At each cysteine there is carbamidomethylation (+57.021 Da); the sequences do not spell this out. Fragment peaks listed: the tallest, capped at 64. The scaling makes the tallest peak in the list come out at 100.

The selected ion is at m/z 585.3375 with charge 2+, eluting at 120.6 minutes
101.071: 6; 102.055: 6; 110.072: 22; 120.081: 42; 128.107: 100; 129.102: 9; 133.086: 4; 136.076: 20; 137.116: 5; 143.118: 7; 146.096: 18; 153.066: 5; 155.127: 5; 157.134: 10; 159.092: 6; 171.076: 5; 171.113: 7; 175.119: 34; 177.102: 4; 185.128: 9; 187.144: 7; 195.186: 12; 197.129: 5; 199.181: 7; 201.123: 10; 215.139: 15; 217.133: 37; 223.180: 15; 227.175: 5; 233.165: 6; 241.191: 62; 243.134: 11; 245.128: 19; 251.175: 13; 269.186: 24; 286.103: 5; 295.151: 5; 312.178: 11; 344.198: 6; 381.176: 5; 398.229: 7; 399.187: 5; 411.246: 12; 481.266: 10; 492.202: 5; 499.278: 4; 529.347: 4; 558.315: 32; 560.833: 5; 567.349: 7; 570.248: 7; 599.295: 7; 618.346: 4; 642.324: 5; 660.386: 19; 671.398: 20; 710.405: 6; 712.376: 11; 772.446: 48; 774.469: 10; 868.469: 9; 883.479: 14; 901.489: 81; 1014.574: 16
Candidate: [+42.0106]-LLETLFVHR [secure, 99%]
Modified residues: acetylation on the N-terminus | Elemental formula: C55H88N14O14 | Calculated mass: 1168.6604 Da | Explained intensity: 63% | Bond coverage: 8 of 8 | Protein: Very-long-chain enoyl-CoA reductase (TECR, Q9NZ01) | Position in protein: 142-150 | Observed mass: 1168.660 Da | Order not fixed by the main ion series: none
Annotated peaks:
a1: 128.107
y7: 901.489
a2: 241.191
y6: 772.446
imm F: 120.081
y1: 175.119
y4: 558.315
b2: 269.186
imm H: 110.072
y5: 671.398
y8: 1014.574
internal-TL: 215.139
y7-H2O: 883.479
b2-H2O: 251.175
y3: 411.246
y2: 312.178
internal-LE: 243.134
b4-H2O: 481.266
b3: 398.229
internal-TL-CO: 187.144
imm E: 102.055
y2-NH3: 295.151
internal-TL-H2O: 197.129
b4: 499.278

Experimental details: The sample was taken from Homo sapiens. Recorded for this sample: strain: SH-SY5Y; material: cells; genotype: tetracycline-inducible TrkA expression, induced; treatment: NGF, unstimulated control (SILAC mix); method: Q Exactive, triple SILAC labelling; extract: whole proteome, fractionated; silac time points: 0, 24, 48 h; fraction: F9. For digestion, trypsin was used. Fragmentation type: HCD.